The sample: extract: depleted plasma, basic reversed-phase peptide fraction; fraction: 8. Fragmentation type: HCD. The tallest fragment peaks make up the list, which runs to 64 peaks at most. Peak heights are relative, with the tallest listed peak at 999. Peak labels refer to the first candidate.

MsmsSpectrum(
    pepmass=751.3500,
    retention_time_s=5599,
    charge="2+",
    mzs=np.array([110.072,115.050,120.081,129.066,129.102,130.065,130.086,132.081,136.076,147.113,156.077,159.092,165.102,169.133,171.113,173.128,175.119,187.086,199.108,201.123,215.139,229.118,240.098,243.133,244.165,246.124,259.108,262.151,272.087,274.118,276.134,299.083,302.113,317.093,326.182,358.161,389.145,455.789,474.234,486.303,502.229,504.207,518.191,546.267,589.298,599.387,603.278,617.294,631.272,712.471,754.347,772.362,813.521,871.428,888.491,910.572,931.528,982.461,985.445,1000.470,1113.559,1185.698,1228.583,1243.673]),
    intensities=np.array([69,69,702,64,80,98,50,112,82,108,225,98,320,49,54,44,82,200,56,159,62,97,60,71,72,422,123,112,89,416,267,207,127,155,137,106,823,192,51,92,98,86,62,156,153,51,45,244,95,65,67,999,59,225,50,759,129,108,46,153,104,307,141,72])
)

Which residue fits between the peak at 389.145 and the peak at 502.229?
Peak-to-peak difference 113.084; matches leucine or isoleucine (L/I), residue mass 113.084.

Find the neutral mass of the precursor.
1500.685 Da. Working: subtract the proton mass 1.00728 from the m/z, then multiply by 2.

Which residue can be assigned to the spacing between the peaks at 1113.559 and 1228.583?
A gap of 115.024 fits aspartate (D), residue mass 115.027.

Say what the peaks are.
772.36 -> y7; 389.15 -> b3; 246.12 -> a2; 274.12 -> b2; 617.29 -> int. PEGYGI; 156.08 -> y1; 871.43 -> y8; 201.12 -> int. DI-CO; 546.27 -> y5; 1000.47 -> y9; 1228.58 -> y11; 326.18 -> y3; 302.11 -> int. WD; 982.46 -> y9-H2O; 358.16 -> int. DIE; 1113.56 -> y10; 502.23 -> b4; 159.09 -> W immonium; 229.12 -> int. DI; 631.27 -> b5; 504.21 -> int. PEGYG; 136.08 -> Y immonium; 243.13 -> int. IE; 110.07 -> H immonium; 754.35 -> y7-H2O; 215.14 -> int. IE-CO; 171.11 -> int. GI; 474.23 -> a4; 603.28 -> a5

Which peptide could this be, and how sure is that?
SWDIEVPEGYGIH
Confidence: very high, 99%